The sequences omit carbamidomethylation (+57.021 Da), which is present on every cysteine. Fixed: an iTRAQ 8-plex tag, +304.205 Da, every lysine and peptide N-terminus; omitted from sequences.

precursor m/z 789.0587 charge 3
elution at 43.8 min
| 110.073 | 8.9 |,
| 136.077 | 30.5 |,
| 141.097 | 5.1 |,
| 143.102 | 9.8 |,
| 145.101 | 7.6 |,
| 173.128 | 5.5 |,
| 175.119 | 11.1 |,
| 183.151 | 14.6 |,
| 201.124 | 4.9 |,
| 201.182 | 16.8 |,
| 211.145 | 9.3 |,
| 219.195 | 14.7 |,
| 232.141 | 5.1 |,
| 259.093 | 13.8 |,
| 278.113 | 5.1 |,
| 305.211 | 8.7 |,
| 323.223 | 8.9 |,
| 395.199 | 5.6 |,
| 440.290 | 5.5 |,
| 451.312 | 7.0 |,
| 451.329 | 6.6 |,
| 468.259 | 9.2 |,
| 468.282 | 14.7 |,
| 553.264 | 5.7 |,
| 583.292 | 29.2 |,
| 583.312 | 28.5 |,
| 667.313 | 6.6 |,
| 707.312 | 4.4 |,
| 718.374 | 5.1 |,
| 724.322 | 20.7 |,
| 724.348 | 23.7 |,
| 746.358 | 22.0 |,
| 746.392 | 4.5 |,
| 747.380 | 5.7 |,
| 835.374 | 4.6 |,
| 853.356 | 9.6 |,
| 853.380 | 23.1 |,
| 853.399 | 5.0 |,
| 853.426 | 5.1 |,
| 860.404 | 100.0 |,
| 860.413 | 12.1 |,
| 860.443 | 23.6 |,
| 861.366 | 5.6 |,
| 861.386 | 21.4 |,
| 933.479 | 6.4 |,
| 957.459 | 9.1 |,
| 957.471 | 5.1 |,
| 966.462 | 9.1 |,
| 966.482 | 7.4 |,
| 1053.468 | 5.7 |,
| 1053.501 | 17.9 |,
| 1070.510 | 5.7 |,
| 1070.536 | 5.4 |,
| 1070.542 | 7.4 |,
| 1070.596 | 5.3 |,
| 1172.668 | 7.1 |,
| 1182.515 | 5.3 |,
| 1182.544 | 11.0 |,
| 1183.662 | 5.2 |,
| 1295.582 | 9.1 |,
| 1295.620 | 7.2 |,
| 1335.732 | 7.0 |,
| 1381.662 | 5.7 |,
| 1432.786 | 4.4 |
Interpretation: YDYNPLLESLEGNTGYGR
Chance of being right: 0.99
Alternative assignments: nothing close
Chemical formula: C98[13C]7H157N26[15N]O35
Error: +0.1 ppm
Bond coverage: 16 of 17
Explained peaks: {"175.12": "y_1", "232.14": "y_2", "395.20": "y_3", "553.26": "y_5", "667.31": "y_6", "724.35": "y_7", "853.38": "y_8", "966.46": "y_9", "1053.50": "y_10", "1182.54": "y_11", "1295.62": "y_12", "468.28": "b_1", "583.31": "b_2", "746.36": "b_3", "860.41": "b_4", "957.46": "b_5", "1070.54": "b_6", "707.31": "y_7-NH3", "835.37": "y_8-H2O", "440.29": "a_1", "718.37": "a_3", "278.11": "int GYG", "136.08": "imm(Y)", "305.21": "tag ion"}

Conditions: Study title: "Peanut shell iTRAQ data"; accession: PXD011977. Sample source (organism): Arachis hypogaea. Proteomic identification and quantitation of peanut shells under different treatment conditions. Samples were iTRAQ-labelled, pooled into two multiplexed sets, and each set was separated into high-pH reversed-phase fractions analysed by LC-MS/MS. Recorded for this sample: run type: fraction series; material: shell; extract: high-pH reversed-phase peptide fraction; itraq channels: mixed treatment conditions. Digestion protease: trypsin. Mass spectrometer used: TripleTOF 5600.